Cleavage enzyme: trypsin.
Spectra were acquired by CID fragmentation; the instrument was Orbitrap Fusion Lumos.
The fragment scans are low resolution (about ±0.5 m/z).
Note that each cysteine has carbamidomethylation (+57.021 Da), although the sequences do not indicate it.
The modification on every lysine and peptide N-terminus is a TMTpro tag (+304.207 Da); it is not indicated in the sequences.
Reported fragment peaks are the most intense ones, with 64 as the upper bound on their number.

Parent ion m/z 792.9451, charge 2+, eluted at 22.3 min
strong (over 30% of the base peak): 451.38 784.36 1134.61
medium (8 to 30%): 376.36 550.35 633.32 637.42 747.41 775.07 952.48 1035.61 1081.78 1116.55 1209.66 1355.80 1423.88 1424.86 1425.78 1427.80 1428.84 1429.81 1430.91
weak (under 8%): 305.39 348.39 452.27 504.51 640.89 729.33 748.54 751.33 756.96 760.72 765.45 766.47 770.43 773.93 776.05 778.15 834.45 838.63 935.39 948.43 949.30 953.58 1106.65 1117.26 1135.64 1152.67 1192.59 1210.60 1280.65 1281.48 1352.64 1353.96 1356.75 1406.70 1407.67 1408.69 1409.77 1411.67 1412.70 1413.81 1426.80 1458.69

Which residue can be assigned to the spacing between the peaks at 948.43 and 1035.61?
The gap comes to 87.18. The residue that fits is serine (S), residue mass 87.03.

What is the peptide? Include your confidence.
AQENSNSVK (confident)

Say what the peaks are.
a1 at 348.39, b1 at 376.36, y1 at 451.38, y1 iso1 at 452.27, b2 at 504.51, y2 at 550.35, b3 at 633.32, y3 at 637.42, b4-H2O at 729.33, b4 at 747.41, b4 iso1 at 748.54, y4 at 751.33, precursor-H2O++ at 784.36, b5 at 834.45, y5 at 838.63, y6-NH3 at 935.39, b6 at 948.43, b6 iso1 at 949.30, y6 at 952.48, y6 iso1 at 953.58, b7 at 1035.61, y7 at 1081.78, a8 at 1106.65, b8-H2O at 1116.55, b8 at 1134.61, b8 iso1 at 1135.64, y8-NH3 at 1192.59, y8 at 1209.66, y8 iso1 at 1210.60

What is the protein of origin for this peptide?
Activating signal cointegrator 1 (TRIP4, Q15650), residues 136 to 144.

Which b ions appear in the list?
b1, b2, b3, b4, b5, b6, b7 and b8.